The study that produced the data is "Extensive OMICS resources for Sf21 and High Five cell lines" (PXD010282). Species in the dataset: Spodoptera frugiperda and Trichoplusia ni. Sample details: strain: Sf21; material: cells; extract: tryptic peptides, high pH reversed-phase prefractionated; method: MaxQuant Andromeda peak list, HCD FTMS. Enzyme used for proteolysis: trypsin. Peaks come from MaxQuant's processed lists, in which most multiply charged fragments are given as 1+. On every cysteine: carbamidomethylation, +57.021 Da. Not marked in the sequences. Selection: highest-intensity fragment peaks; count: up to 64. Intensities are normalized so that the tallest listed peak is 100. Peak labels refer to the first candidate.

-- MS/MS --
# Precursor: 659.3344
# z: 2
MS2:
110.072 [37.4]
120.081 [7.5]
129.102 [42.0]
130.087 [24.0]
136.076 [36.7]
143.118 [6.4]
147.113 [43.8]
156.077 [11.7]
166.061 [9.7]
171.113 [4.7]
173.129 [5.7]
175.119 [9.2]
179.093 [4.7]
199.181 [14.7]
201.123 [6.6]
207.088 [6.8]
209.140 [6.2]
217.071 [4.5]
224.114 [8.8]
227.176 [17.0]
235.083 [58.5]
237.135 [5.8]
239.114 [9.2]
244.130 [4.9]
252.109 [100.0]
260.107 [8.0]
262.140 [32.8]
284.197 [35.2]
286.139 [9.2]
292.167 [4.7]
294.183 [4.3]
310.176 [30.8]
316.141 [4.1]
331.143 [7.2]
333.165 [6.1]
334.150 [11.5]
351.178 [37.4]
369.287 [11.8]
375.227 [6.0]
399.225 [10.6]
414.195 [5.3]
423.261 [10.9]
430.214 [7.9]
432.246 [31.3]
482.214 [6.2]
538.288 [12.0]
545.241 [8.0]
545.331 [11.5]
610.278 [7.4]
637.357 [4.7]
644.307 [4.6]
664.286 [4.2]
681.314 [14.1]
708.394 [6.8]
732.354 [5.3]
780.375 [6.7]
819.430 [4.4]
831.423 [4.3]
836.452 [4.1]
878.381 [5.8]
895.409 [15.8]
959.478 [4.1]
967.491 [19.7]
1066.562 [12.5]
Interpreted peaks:
147.11  y1 +K
310.18  y2 +Y
423.26  y3 +I
538.29  y4 +D
637.36  y5 +V
708.39  y6 +A
836.45  y7 +Q
967.49  y8 +M
1066.56  y9 +V
252.11  b2 +NH
351.18  b3 +V
482.21  b4 +M
610.28  b5 +Q
681.31  b6 +A
780.38  b7 +V
895.41  b8 +D
129.10  y1-H2O
130.09  y1-NH3
292.17  y2-H2O
819.43  y7-NH3
235.08  b2-NH3
333.17  b3-H2O
334.15  b3-NH3
664.29  b6-NH3
878.38  b8-NH3
224.11  a2
143.12  int AV-CO
171.11  int AV
209.14  int HV-CO
237.14  int HV
260.11  int MQ
286.14  int AVD
331.14  int MQA
399.23  int AVDI
414.20  int QAVD
430.21  int VMQA
110.07  H immonium
136.08  Y immonium
Putative peptide: NHVMQAVDIYK
How sure: very strong, 99%
PTMs: none; Error: -0.3 ppm; Explained intensity: 70%; Bond coverage: 9 of 10; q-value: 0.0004; Observed mass: 1316.654 Da